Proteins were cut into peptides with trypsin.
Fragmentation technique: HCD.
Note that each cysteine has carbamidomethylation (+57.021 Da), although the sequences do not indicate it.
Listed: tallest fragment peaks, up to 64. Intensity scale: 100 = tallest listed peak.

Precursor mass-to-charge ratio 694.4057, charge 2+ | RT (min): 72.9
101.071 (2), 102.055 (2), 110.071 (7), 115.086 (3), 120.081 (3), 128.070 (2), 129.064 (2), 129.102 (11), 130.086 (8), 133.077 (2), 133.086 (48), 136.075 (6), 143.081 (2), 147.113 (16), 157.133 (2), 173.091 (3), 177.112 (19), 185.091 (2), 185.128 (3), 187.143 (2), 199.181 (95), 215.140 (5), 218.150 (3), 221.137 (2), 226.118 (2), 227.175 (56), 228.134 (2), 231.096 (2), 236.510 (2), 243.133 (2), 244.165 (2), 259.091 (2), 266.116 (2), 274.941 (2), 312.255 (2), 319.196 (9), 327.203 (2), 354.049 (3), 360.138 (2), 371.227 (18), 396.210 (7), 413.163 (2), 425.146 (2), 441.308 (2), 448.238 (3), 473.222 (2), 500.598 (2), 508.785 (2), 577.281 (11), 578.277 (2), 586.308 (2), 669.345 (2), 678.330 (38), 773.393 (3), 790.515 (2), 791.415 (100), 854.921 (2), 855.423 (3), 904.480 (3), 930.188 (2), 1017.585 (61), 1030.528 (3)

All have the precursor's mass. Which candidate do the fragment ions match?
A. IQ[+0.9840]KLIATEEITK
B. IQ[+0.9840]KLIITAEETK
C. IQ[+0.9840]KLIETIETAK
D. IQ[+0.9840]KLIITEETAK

Selected: D, IQ[+0.9840]KLIITEETAK. Matched ions (b and y): 6 for A, 8 for B, 9 for C and 11 for D.

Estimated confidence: 99%
Ion assignments:
mz,ion
102.055,imm(E)
129.102,y1-H2O
130.086,y1-NH3
147.113,y1
173.091,internal TA
199.181,internal LI-CO
215.140,a2
218.150,y2
227.175,internal LI
231.096,internal TE
243.133,b2
259.091,internal EE
319.196,y3
360.138,internal TEE
371.227,b3
396.210,y7++
441.308,internal LIIT
448.238,y4
473.222,internal ITEE
577.281,y5
678.330,y6
773.393,y7-H2O
791.415,y7
1017.585,y9